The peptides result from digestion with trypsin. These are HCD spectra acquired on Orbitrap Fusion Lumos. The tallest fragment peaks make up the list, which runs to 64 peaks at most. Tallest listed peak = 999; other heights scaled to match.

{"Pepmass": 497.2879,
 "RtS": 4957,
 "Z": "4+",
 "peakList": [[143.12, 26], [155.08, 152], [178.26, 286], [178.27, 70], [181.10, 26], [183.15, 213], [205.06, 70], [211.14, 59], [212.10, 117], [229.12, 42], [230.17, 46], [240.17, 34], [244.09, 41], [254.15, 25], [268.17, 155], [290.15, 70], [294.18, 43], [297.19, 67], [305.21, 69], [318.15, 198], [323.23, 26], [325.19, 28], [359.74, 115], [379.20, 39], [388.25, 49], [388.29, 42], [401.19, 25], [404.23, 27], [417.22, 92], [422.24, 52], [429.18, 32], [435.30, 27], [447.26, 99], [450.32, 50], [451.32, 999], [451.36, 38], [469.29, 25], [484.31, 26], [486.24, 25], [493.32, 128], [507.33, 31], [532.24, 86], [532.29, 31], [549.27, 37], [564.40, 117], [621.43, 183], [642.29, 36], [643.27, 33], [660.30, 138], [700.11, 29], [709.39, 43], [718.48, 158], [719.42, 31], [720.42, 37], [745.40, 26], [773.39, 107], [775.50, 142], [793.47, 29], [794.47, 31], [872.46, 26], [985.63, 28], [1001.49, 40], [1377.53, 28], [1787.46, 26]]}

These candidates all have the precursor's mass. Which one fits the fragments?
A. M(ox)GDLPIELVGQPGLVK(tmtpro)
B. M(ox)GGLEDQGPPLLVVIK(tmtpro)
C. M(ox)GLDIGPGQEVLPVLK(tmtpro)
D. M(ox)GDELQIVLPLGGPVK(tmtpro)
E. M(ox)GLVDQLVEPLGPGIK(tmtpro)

Best fit: E
Matching b and y ions: 2 for A, 3 for B, 4 for C, 2 for D and 16 for E.

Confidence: 0.99
Peak annotations: y1 (451.32) | int. PL-CO (183.15) | b3 (318.15) | y3 (621.43) | y4 (718.48) | int. PLG (268.17) | int. GP (155.08) | y5 (775.50) | b6 (660.30) | y7²⁺ (493.32) | y2 (564.40) | int. GPG (212.10) | y4²⁺ (359.74) | b7 (773.39) | b4 (417.22) | b5 (532.24) | b2 (205.06) | a3 (290.15) | whole tag (305.21) | int. PL (211.14) | int. PLGPG (422.24) | y5²⁺ (388.25) | b7-CH4SO (709.39) | int. VE (229.12) | int. DQ (244.09) | b9 (1001.49) | b6-H2O (642.29) | b6-NH3 (643.27) | int. LGPG (325.19) | b8 (872.46) | a7 (745.40) | b3-CH4SO (254.15)